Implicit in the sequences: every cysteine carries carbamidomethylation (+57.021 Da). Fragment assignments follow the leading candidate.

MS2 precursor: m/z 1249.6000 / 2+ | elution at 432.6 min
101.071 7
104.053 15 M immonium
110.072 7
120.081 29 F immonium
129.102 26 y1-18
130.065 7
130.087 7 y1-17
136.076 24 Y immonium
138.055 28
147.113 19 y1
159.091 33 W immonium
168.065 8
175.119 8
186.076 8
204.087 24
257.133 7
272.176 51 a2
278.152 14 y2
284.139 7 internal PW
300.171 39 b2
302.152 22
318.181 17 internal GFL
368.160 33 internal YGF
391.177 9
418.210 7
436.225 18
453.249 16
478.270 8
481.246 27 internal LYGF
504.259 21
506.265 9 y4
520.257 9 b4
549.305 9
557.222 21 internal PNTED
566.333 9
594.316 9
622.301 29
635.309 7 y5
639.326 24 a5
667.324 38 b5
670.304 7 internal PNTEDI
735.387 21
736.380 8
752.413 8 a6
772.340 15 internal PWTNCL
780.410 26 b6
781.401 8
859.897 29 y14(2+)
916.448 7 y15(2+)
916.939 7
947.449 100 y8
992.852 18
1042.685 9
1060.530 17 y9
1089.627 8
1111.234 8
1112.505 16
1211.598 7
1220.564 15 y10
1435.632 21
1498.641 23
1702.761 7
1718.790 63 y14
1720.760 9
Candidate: WLYGFLPWTNCLPNTEDIMK
Confidence in the match: 99%
Lower-ranked matches: none close
Modified residues: only the fixed ones
Elemental formula: C117H168N26O31S2
Calculated mass: 2497.1810 Da
Backbone bonds with an ion: 11 of 19
From protein: Serine/threonine-protein kinase VRK3 (VRK3, Q8IV63)
Protein's organism: Homo sapiens
Precursor neutral mass: 2497.185 Da
Residues the ladder does not order: W1-L2, Y3-G4, P7-N10, P13-T15, D17-I18

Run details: Organism: Homo sapiens. Proteins were cut into peptides with trypsin. MS2 fragmentation method: HCD.